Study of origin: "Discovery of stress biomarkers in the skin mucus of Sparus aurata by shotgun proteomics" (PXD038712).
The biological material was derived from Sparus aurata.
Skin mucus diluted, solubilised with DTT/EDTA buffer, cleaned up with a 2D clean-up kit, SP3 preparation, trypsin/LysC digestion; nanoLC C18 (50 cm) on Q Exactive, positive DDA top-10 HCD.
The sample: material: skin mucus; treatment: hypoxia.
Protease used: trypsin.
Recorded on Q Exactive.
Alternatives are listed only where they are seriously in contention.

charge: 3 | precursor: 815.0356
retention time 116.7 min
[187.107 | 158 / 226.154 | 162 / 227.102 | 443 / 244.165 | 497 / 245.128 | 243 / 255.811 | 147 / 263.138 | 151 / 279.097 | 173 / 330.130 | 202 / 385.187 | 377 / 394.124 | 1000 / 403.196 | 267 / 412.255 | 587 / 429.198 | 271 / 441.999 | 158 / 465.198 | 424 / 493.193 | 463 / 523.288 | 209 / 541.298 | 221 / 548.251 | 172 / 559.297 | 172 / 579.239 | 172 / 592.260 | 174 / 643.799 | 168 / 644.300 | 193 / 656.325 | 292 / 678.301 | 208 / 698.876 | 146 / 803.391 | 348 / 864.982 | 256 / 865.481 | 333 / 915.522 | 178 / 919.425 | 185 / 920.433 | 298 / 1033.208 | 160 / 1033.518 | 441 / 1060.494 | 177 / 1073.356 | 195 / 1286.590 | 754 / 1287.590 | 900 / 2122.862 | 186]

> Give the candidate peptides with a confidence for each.
YDDVVPFGTYPEEQFDEPAPK (confident)

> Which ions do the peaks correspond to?
- 394.124: b3
- 1287.590: y11 iso1
- 1286.590: y11
- 412.255: y4
- 244.165: y2
- 493.193: b4
- 227.102: internal-PE
- 465.198: a4
- 803.391: y7
- 656.325: y6
- 429.198: internal-DDVV
- 403.196: internal-PFGT
- 245.128: internal-PF
- 541.298: y5
- 523.288: y5-H2O
- 330.130: internal-DDV
- 644.300: y11(2+) iso1
- 1060.494: y9
- 592.260: b5
- 279.097: b2
- 643.799: y11(2+)
- 226.154: y2-H2O